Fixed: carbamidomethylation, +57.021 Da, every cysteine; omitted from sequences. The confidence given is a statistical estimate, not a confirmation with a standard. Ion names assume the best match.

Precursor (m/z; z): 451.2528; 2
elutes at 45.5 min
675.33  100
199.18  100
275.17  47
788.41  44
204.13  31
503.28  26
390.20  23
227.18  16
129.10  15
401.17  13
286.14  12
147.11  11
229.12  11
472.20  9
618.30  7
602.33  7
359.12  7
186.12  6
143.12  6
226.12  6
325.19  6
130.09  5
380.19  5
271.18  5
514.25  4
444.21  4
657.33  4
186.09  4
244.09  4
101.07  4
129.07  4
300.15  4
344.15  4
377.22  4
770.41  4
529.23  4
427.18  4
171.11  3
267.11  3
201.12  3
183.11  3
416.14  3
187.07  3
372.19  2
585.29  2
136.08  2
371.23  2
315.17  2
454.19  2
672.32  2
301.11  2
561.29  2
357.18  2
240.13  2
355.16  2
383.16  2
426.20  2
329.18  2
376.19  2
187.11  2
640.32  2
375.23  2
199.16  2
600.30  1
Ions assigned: y1 (147.11), y2 (204.13), y3 (275.17), y4 (390.20), y5 (503.28), y6 (618.30), y7 (675.33), y8 (788.41), b2 (227.18), y1-H2O (129.10), y1-NH3 (130.09), y2-H2O (186.12), y2-NH3 (187.11), y4-H2O (372.19), y6-H2O (600.30), y7-H2O (657.33), y8-H2O (770.41), a2 (199.18), AG-CO internal (101.07), AG internal (129.07), LG-CO internal (143.12), LG internal (171.11), DA internal (187.07), DL-CO internal (201.12), DL internal (229.12), DAG internal (244.09), LGD internal (286.14), LDA internal (300.15), DLD internal (344.15), LDAG internal (357.18), GDLD internal (401.17)
Call: ILGDLDAGK
Confidence in the match: near certain
Next best: nothing close
Chemical formula: C39H68N10O14
Cleavages seen: 8 of 8
Source protein: Aspartokinase (lysC, Q1LPF1)
Position in protein: 121-129
Species: Cupriavidus metallidurans
Observed mass: 900.491 Da

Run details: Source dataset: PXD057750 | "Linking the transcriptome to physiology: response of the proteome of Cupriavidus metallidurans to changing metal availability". Sample: Cupriavidus metallidurans CH34. Recorded for this sample: medium: Tris-buffered mineral salt medium with sodium gluconate. The digest was prepared with trypsin. Data were collected with HCD fragmentation on Orbitrap Exploris 480.